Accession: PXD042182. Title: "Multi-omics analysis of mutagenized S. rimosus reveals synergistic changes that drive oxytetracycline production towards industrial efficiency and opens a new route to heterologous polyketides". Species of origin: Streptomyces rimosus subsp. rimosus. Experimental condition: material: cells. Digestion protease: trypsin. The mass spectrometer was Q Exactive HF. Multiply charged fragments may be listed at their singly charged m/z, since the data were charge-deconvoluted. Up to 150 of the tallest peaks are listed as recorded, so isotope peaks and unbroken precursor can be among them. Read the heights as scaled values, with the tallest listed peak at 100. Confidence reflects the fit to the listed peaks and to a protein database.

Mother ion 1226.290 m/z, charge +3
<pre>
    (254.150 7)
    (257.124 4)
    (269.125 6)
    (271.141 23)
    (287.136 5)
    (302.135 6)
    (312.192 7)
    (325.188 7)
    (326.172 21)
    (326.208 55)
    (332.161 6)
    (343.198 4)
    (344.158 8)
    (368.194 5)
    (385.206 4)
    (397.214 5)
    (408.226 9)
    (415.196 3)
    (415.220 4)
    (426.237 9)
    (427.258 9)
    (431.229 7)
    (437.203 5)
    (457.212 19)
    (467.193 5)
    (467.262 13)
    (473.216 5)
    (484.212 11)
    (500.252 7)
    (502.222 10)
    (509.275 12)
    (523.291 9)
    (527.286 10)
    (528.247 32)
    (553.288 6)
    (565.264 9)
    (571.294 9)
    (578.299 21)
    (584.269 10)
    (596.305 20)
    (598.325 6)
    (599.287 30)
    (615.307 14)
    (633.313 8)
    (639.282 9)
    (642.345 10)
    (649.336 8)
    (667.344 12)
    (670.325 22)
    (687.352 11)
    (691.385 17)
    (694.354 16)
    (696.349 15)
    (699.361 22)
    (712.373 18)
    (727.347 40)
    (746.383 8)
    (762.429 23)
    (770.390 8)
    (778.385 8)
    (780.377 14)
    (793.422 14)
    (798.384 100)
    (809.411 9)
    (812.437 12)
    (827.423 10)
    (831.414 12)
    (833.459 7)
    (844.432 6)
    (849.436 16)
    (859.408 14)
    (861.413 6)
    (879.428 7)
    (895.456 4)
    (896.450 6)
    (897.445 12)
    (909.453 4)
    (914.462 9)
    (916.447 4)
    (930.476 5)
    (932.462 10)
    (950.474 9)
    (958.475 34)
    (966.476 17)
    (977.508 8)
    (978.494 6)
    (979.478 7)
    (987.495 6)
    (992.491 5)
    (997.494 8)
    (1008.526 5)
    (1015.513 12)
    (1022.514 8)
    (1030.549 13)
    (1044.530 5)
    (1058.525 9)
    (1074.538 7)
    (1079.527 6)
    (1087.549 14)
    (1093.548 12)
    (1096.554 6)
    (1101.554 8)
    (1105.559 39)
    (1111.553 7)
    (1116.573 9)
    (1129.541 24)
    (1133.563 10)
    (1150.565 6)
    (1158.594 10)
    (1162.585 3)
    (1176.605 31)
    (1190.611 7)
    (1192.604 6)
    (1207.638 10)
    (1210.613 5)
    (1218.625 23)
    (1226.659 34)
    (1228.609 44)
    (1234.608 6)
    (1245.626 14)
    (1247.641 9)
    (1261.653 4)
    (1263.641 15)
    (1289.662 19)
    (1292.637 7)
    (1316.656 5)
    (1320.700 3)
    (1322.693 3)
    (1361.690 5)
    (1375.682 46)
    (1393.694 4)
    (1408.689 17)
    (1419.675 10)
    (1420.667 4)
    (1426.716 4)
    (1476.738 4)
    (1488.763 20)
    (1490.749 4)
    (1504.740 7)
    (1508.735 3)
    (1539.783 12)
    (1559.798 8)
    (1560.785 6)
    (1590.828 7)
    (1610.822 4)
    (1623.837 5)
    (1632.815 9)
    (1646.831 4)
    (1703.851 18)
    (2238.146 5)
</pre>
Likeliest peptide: AAQPVEMAPAYVFLASQQASYITAEIVNATGGTPLP
ID confidence: 0.90
Chemical formula: C166H258N40O52S | Theoretical neutral mass: 3675.8494 Da | From protein: Oxidoreductase YghA (yghA, A0ABY3ZC41) | Protein's organism: Streptomyces rimosus | Observed mass: 3675.848 Da
Labelled peaks: 326.208 y3, 427.258 y4, 642.345 y7, 827.423 y9, 271.141 b3, 368.194 b4, 467.262 b5, 596.305 b6, 727.347 b7, 798.384 b8, 966.476 b10, 1129.541 b11, 1228.609 b12, 1375.682 b13, 1488.763 b14, 1559.798 b15, 1646.831 b16, 523.291 y6-H2O, 809.411 y9-H2O, 1322.693 y14-H2O, 578.299 b6-H2O, 780.377 b8-H2O, 770.390 a8, 269.125 internal-ASQ-H2O, 287.136 internal-ASQ, 302.135 internal-TAE, 312.192 internal-TPL, 325.188 internal-QPV, 326.172 internal-PVE, 332.161 internal-PAY, 344.158 internal-SQQ, 415.196 internal-ASQQ, 415.220 internal-ITAE, 431.229 internal-PAYV, 457.212 internal-PVEM, 528.247 internal-PVEMA, 691.385 internal-PAYVFL